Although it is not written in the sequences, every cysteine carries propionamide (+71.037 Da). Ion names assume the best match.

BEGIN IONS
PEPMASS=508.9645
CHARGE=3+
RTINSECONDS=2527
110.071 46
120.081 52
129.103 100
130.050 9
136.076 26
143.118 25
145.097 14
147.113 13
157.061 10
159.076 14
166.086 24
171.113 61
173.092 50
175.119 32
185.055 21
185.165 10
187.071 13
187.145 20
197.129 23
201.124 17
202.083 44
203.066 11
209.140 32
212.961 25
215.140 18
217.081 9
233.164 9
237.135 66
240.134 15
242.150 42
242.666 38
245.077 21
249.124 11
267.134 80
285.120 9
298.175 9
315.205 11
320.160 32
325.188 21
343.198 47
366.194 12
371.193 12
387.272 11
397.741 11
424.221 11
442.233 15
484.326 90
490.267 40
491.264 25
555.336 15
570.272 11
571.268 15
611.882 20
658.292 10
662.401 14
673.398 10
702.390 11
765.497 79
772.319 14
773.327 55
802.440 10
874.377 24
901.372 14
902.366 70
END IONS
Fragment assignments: 175.119 -> y1+ +R, 387.272 -> y3+ +VI, 484.326 -> y4+ +P, 242.666 -> y4++, 765.497 -> y7+ +PAL, 555.336 -> y10++ +SEK, 611.882 -> y11++ +L, 662.401 -> y12++ +T, 202.083 -> b2+ +SN, 185.055 -> b2-NH3+, 285.120 -> b3-H2O+
Suggested sequence: SNTLSEKPALPVIR (confident, 99%)
Elemental formula: C67H117N19O21
Explained intensity: 22%
Bond coverage: 7 of 13
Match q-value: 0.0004
Neutral mass: 1523.872 Da
Residues whose order the peaks leave open: S1-N2, S5-K7, P8-L10, V12-I13

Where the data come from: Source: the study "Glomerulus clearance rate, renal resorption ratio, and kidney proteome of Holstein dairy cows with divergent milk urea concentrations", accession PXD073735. Sample species: Bos taurus. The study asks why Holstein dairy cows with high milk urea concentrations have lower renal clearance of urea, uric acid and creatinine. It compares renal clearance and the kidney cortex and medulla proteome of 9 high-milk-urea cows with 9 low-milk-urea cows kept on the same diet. Proteolytic enzyme: trypsin. Spectrometer: Q Exactive HF.